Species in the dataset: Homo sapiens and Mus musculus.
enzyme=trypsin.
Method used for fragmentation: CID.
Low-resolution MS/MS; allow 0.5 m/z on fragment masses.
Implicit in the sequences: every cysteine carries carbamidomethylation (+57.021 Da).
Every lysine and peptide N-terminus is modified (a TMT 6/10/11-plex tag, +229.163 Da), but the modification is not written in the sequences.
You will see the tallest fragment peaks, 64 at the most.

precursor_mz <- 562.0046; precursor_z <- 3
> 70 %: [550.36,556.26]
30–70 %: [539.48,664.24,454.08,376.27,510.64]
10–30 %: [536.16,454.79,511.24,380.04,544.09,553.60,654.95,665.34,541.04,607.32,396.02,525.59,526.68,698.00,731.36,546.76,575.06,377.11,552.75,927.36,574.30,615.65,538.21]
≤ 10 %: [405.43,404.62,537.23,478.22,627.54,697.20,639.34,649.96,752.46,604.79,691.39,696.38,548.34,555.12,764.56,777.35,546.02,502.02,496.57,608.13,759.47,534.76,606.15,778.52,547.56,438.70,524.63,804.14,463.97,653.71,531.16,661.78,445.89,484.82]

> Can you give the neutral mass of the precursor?
By the relation M = (m/z − 1.00728) × 3, M is 1682.992 Da.

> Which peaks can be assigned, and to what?
parent-H2O 3+ 556.26
b8 2+ 539.48
y4 664.24
b6 2+ 454.08
y1 376.27
b7 2+ 510.64
y2 536.16
b10 2+ 654.95
y4 13C 665.34
y3 607.32
b9 2+ 575.06
y1 13C 377.11
b5 2+ 404.62
y2 13C 537.23
y5 777.35
y8 2+ 546.02
y3 13C 608.13
y6 2+ 438.70

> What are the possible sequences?
NLHTIVLGACK
P(correct): 0.99

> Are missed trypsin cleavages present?
The peptide contains none.

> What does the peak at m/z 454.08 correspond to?
m/z 454.08 is labelled b6 2+, which refers to the first 6 residues (NLHTIV), charge 2+.

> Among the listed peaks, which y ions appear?
y1, y2, y3, y4, y5, y6 and y8.